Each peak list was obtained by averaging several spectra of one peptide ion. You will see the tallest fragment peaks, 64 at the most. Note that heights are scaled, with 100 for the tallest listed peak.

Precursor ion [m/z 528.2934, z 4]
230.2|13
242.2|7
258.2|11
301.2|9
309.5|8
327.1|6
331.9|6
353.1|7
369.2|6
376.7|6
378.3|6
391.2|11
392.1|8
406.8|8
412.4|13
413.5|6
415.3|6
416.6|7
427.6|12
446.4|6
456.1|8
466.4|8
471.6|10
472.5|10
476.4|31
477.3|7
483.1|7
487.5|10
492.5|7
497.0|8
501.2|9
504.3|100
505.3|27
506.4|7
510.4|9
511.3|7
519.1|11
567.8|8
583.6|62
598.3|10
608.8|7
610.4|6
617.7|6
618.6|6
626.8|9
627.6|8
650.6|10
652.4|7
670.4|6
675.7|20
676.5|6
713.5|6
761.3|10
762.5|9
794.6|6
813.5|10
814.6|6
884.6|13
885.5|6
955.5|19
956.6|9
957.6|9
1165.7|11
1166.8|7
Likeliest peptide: RFSLPC[+57.0215]PSPLAAYYVLKK
Assignment confidence: 0.99
Lower-ranked matches: none in contention
PTMs: carbamidomethylation on C6
Theoretical neutral mass: 2109.1445 Da
Explained intensity: 50%
Bond coverage: 11 of 17
From protein: Anthranilate synthase component 1 (trpE, P00895)
Location: 269-286
Protein's organism: Escherichia coli
Residues whose order the peaks leave open: R1-S3, P9-L10, V15-K18
Peak identities: [(258.2, "y2-NH3+"), (301.2, "b5++"), (391.2, "b3+"), (487.5, "y4+"), (504.3, "b4+"), (505.3, "b4+ 13C"), (583.6, "y10++"), (626.8, "y11++"), (650.6, "y5+"), (675.7, "y12++"), (761.3, "b6+"), (813.5, "y6+"), (814.6, "y6+ 13C"), (884.6, "y7+"), (885.5, "y7+ 13C"), (955.5, "y8+"), (956.6, "y8+ 13C"), (1165.7, "y10+"), (1166.8, "y10+ 13C")]

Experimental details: Taxonomy: Escherichia coli. The experiment used HCD for fragmentation. Expect fragment mass errors of up to 0.5 m/z.